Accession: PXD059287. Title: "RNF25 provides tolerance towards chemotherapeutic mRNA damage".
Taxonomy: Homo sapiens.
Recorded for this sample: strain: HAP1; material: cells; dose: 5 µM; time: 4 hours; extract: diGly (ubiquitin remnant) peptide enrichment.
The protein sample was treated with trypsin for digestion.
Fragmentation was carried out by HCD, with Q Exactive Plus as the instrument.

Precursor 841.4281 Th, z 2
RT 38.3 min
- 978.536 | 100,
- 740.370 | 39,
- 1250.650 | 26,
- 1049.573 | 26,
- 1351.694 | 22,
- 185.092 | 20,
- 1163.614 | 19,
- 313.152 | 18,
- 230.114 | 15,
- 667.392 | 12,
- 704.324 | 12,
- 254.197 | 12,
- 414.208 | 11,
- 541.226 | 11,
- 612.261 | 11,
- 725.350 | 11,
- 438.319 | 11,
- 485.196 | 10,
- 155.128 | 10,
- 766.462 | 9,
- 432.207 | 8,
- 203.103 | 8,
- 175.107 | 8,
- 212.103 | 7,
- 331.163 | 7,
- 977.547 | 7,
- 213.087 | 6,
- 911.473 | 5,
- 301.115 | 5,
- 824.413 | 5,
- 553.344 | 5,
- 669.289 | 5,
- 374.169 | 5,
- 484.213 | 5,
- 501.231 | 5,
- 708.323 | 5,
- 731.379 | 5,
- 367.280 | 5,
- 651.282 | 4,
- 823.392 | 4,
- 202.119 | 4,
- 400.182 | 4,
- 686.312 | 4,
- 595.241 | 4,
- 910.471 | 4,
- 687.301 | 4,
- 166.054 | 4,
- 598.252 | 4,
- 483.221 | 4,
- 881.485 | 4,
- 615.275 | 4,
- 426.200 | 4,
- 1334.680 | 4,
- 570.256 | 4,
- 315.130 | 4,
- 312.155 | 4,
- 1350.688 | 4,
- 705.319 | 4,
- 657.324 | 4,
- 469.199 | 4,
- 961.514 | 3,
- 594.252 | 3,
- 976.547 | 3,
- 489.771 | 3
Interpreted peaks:
155.128  y_1 +K[Label:13C(6)15N(2)]
254.197  y_2 +V
367.280  y_3 +I
438.319  y_4 +A
553.344  y_5 +D
667.392  y_6 +N
766.462  y_7 +V
881.485  y_8 +D
978.536  y_9 +P
489.771  y_9^2
1049.573  y_10 +A
1163.614  y_11 +N
1250.650  y_12 +S
1351.694  y_13 +T
203.103  b_2 +TT
331.163  b_3 +Q
432.207  b_4 +T
704.324  b_7 +SNA
961.514  y_9-NH3
1334.680  y_13-NH3
731.379  y_14-H2O^2
185.092  b_2-H2O
313.152  b_3-H2O
501.231  b_5-H2O
615.275  b_6-H2O
686.312  b_7-H2O
687.301  b_7-NH3
175.107  a_2
202.119  internal-TQ-CO
212.103  internal-TQ-H2O
213.087  internal-PD
230.114  internal-TQ
301.115  internal-NDA
312.155  internal-PDV
374.169  internal-TSNA
400.182  internal-VNDA
426.200  internal-PDVN
541.226  internal-PDVND
612.261  internal-PDVNDA
Sequence: TTQTSNAPDVNDAIVK[Label:13C(6)15N(2)] (prob. 0.99)
Mods: a heavy SILAC label on K16
Elemental formula: C63[13C]6H116N18[15N]2O28
Calculated monoisotopic mass: 1680.8410 Da
Precursor error: +0.4 ppm
Share of listed intensity explained: 74%
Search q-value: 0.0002
Source protein: Bridge-like lipid transfer protein family member 3B (BLTP3B, A0JNW5)
Taxon: Homo sapiens